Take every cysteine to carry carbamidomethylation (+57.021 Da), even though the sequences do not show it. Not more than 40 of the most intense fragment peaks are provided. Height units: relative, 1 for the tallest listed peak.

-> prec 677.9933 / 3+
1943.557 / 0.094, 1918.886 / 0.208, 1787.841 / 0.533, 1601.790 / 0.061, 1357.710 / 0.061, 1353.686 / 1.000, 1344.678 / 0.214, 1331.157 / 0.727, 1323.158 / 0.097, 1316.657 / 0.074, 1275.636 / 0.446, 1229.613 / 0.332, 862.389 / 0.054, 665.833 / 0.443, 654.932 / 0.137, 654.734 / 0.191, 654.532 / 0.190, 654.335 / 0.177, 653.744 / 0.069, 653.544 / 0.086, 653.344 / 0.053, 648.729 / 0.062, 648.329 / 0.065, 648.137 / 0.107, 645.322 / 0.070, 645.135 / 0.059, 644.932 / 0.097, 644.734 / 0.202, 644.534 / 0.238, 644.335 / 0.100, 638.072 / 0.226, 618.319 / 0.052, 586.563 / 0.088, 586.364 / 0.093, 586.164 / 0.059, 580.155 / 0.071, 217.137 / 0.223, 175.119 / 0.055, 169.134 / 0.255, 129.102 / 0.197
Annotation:
* 1787.841 = y18
* 1229.613 = y13
* 217.137 = a2
* 1918.886 = y19
* 129.102 = y1-H2O
* 1601.790 = y16
* 1357.710 = y14
* 862.389 = y9
Possible sequences:
1. LMGEDEKPAAKENSEGAGAK (confidence 0.90)
Calculated monoisotopic mass: 2030.9579 Da
Error: +0.1 ppm
Share of listed intensity explained: 22%
Backbone bonds with an ion: 6 of 19
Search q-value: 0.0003
Source protein: Prefoldin subunit 2 (PFDN2, Q9UHV9)
Residues: 126-145

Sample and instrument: The sample was sourced from Homo sapiens. Sample conditions: strain: LN308 glioblastoma cell line; material: conditioned medium (secretome); medium: serum-free DMEM; extract: ethanol-precipitated proteins, tryptic digest. The protease used was trypsin. Analysis was carried out on Q Exactive.